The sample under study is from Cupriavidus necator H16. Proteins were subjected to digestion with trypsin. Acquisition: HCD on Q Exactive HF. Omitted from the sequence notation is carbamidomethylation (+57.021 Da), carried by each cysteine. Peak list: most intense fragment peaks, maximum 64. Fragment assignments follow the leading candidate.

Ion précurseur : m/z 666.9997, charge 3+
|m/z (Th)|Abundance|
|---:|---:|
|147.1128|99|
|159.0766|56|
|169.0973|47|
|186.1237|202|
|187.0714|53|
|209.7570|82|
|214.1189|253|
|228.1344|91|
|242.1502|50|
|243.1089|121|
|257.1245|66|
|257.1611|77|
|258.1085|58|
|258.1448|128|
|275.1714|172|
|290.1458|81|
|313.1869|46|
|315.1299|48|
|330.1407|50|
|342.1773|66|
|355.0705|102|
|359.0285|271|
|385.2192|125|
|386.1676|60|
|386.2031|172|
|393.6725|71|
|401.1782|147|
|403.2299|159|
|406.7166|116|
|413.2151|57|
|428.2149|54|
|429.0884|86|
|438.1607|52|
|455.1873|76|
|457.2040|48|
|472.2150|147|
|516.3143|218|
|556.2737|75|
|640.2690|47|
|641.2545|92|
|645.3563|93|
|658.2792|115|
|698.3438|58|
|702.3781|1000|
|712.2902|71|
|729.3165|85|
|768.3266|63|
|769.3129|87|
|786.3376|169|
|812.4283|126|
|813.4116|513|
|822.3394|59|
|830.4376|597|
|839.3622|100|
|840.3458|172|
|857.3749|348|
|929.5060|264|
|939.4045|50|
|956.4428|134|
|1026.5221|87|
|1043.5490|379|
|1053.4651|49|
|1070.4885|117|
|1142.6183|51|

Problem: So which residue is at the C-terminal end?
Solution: Lysine (K)

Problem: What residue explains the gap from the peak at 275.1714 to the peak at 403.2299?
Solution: The spacing comes out at 128.0585. That corresponds to glutamine (Q), residue mass 128.0586.

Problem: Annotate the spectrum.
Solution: y1 (147.1128); y2 (275.1714); y3 (403.2299); y4 (516.3143); y5 (645.3563); y6 (702.3781); y7 (830.4376); y8 (929.5060); y9 (1043.5490); y10 (1142.6183); b2 (159.0766); b4 (401.1782); b5 (472.2150); b7 (658.2792); b8 (729.3165); b9 (786.3376); b10 (857.3749); b11 (956.4428); b12 (1070.4885); y2-H2O (257.1611); y2-NH3 (258.1448); y3-H2O (385.2192); y3-NH3 (386.2031); y7-H2O (812.4283); y7-NH3 (813.4116); y7-H2O^2 (406.7166); y9-NH3 (1026.5221); b5-NH3 (455.1873); b7-H2O (640.2690); b7-NH3 (641.2545); b8-NH3 (712.2902); b9-H2O (768.3266); b9-NH3 (769.3129); b10-H2O (839.3622); b10-NH3 (840.3458); b12-NH3 (1053.4651); int VN-CO (186.1237); int GE (187.0714); int VN (214.1189); int VQ (228.1344); int IQ (242.1502); int NQ (243.1089); int QQ (257.1245); int AGE (258.1085); int VNV (313.1869); int QGE (315.1299); int SNQ (330.1407); int NVQ (342.1773); int QAGE (386.1676); int QGEI (428.2149)

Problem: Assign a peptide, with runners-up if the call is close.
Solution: ASNQAGEAGAVNVQGEIQQK
Match confidence: high, 99%

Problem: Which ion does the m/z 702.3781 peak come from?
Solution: It is y6 at m/z 702.3781: the last 6 residues (GEIQQK), charge 1+.

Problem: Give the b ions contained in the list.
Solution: b2, b4, b5, b7, b8, b9, b10, b11 and b12.